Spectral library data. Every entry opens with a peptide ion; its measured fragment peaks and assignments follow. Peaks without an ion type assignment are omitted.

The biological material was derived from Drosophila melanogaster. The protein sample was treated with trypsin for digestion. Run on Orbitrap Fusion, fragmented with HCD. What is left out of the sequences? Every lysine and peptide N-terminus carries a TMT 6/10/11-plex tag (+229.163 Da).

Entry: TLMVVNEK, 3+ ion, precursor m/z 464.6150
214.118 19 internal VN
230.170 214 whole tag
244.157 16 y2-H2O++
303.222 21 a1
331.217 143 b1
376.275 346 y1
416.306 64 a2
426.290 29 b2-H2O
444.301 534 b2
487.307 46 y2-H2O
505.317 189 y2
547.346 127 a3
575.341 999 b3
602.333 163 y3-NH3
619.360 389 y3
646.415 104 a4
674.409 394 b4
701.402 78 y4-NH3
718.428 68 y4
773.477 40 b5
800.469 14 y5-NH3
Posterior probability: 99%

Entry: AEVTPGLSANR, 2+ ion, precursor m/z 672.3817
155.081 99 internal PG
158.092 108 y1-NH3
175.119 509 y1
230.170 854 whole tag
268.165 86 internal PGL
272.135 237 y2-NH3
273.212 274 a1
289.161 64 y2
301.207 359 b1
343.172 60 y3-NH3
355.197 85 internal VTPG
360.198 60 y3
402.254 252 a2
426.234 52 internal PGLSA
430.204 74 y4-NH3
430.249 906 b2
447.230 85 y4
501.323 177 a3
529.318 603 b3
540.278 57 internal PGLSAN
560.315 46 y5
602.371 105 a4
612.355 141 b4-H2O
617.335 63 y6
630.365 999 b4
663.372 133 prec-H2O++
663.868 156 prec-NH3++
696.378 46 y7-H2O
697.362 249 y7-NH3
714.389 676 y7
784.439 495 b6
798.406 55 y8-NH3
815.436 286 y8
869.528 112 a7
897.525 175 b7
914.505 375 y9
966.546 52 b8-H2O
984.555 130 b8
1043.547 313 y10
1055.593 58 b9
Posterior probability: 90%